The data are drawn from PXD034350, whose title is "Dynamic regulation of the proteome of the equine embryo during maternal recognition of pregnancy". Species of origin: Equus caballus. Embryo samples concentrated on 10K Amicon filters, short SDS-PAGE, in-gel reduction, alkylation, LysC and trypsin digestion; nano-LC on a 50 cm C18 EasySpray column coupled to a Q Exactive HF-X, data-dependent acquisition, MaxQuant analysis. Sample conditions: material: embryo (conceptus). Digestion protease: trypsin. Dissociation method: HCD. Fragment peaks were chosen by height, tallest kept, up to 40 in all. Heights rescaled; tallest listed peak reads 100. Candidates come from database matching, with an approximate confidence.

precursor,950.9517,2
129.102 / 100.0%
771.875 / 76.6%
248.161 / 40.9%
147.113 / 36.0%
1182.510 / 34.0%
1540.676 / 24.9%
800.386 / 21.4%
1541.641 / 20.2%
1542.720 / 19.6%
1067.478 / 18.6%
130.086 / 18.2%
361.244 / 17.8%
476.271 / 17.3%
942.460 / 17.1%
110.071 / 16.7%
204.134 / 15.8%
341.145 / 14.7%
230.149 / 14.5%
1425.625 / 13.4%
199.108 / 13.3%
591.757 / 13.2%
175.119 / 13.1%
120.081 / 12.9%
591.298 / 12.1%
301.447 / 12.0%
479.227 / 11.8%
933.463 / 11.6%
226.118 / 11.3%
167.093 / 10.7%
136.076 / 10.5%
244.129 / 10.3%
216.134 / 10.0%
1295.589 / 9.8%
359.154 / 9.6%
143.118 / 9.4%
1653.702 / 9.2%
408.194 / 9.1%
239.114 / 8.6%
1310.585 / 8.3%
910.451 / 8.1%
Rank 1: (cam)-VSDPESYRGYVDDLTK (confidence 70%)
Precursor neutral mass: 1899.889 Da
Annotation: 129.102 (a1); 130.086 (y1-NH3); 136.076 (immonium Y); 147.113 (y1); 216.134 (a2); 226.118 (b2-H2O); 230.149 (y2-H2O); 244.129 (b2); 248.161 (y2); 341.145 (b3-H2O); 359.154 (b3); 361.244 (y3); 476.271 (y4); 591.298 (y5); 771.875 (y13^2+); 910.451 (y8); 1425.625 (b12)